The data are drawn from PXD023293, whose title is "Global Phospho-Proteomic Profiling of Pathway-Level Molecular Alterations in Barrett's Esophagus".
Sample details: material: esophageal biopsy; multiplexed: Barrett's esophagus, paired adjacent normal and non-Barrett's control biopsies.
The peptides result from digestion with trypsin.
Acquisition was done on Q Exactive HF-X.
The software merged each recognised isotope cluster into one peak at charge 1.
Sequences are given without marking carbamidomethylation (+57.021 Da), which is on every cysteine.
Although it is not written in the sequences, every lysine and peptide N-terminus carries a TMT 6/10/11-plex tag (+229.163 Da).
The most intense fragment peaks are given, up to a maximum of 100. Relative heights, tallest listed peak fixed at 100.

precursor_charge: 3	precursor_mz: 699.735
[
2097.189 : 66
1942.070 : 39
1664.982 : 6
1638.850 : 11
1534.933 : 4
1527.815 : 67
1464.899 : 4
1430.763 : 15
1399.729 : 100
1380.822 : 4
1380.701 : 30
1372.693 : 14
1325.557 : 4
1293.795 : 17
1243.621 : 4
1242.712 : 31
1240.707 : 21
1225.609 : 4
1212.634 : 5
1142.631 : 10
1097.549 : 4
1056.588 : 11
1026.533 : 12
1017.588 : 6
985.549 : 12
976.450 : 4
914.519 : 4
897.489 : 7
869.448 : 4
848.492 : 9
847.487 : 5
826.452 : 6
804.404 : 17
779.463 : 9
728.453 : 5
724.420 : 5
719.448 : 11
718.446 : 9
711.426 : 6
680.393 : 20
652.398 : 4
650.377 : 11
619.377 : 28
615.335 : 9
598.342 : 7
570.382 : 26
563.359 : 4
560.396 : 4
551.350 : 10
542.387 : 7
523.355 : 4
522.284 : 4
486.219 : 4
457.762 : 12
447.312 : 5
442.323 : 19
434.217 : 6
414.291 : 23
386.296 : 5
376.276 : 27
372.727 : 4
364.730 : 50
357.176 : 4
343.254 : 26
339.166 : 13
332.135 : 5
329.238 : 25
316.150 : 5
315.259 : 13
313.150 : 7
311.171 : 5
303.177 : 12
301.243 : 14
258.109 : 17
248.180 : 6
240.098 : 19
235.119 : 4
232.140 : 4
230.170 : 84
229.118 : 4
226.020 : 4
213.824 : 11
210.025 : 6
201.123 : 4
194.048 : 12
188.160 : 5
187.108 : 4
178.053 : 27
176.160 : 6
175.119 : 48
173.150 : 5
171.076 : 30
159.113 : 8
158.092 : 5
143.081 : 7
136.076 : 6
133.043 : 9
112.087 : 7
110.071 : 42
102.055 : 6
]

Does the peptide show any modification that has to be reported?
No, nothing to report.

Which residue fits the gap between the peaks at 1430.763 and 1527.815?
That is a gap of 97.052, so it matches proline (P) (residue mass 97.053).

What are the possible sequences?
1. VLQPPKGDVAAECVR (confidence 99%)

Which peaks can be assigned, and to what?
230.17 (tag ion) | 1527.82 (y12) | 2097.19 (p) | 175.12 (y1) | 570.38 (b3) | 329.24 (b1) | 442.32 (b2) | 804.40 (y7) | 1293.80 (b8) | 1430.76 (y11) | 301.24 (a1) | 1638.85 (y13-NH3) | 133.04 (immonium C(cam)) | 112.09 (immonium R-NH3) | 542.39 (a3) | 434.22 (y3) | 102.06 (immonium E) | 158.09 (y1-NH3) | 724.42 (int(PPKGD)) | 976.45 (y9) | 357.18 (int(DVAA)) | 1534.93 (b11)

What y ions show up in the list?
y1, y3, y7, y9, y11 and y12.